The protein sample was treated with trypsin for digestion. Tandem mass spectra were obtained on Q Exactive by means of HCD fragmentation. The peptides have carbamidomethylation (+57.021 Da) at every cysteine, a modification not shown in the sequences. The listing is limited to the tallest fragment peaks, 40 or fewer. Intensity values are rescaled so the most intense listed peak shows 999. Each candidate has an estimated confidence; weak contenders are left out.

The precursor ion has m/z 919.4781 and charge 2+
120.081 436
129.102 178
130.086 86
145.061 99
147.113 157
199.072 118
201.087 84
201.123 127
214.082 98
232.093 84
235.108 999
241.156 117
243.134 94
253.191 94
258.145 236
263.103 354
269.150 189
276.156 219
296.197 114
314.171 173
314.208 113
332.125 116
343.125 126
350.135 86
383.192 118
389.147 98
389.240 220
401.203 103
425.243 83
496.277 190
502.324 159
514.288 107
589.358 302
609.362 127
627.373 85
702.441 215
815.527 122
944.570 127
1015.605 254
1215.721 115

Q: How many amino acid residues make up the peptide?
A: Peptide length = 17 residues.

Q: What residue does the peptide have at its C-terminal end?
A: That is lysine (K).

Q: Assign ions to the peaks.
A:
120.081  imm. F
129.102  y1-H2O
130.086  y1-NH3
145.061  SG internal
147.113  y1
201.087  AE internal
201.123  SL internal
214.082  SGS-H2O internal
232.093  SGS internal
235.108  a2
243.134  EI internal
258.145  y2-H2O
263.103  b2
276.156  y2
296.197  ILS-H2O internal
314.171  LAE internal
314.208  ILS internal
332.125  b3-H2O
350.135  b3
389.147  b4-H2O
389.240  y3
401.203  ESLA internal
502.324  y4
589.358  y5
702.441  y6
815.527  y7
944.570  y8
1015.605  y9
1215.721  y11

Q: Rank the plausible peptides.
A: DFSGSESLAEILSLIEK (near certain, 99%)

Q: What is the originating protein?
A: Orotidine-5'-phosphate decarboxylase (pyrF, Q73KV7), residues 78 to 94.